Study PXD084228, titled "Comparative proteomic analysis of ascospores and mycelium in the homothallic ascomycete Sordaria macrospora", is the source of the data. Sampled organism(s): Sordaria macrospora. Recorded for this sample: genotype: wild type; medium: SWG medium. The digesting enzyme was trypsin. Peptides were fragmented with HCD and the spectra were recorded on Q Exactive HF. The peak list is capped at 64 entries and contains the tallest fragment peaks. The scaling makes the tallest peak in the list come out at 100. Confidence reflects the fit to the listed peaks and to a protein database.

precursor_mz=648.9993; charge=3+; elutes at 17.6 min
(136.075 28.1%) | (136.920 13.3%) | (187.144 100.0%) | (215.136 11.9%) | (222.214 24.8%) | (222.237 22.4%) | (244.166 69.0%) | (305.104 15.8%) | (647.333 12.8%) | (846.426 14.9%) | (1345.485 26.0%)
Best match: TLDGRPAPQYAQSSSAAPK (prob. 60%)
Observed mass: 1943.976 Da
Identified fragments: y2 (244.166) | y7 (647.333) | y9 (846.426) | b2 (215.136) | a2 (187.144) | Y immonium (136.075)